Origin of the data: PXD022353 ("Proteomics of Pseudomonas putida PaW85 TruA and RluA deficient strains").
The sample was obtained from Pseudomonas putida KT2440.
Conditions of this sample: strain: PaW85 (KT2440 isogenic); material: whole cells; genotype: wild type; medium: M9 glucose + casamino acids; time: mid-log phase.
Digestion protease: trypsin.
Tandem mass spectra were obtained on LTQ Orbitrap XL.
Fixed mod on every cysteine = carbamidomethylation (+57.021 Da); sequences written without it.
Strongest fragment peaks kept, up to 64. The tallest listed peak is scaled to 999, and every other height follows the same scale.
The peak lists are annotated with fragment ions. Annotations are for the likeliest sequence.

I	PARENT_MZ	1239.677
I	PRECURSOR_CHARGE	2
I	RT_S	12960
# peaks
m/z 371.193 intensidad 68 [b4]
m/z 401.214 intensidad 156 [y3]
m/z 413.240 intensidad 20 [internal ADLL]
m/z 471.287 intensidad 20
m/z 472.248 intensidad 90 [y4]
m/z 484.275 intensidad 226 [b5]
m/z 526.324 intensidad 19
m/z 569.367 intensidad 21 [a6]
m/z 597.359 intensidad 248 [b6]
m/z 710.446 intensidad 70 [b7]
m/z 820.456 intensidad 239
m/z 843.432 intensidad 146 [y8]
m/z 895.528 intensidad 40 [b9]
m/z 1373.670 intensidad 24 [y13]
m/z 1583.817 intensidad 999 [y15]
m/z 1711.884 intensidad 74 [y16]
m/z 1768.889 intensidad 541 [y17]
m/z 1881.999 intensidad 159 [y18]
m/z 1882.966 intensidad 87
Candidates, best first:
* LAADLLLGQPLCASLVSQGVAPER (prob. 90%)
PTMs: only the fixed ones
Formula: C108H184N30O34S
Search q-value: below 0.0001
From protein: Catabolic D-arginine dehydrogenase, FAD-dependent (dauA, Q88KP4)
Location: 346-369
Residues the ladder does not order: L1-D4, P10-L11, C12-V16, S17-V20, P22-R24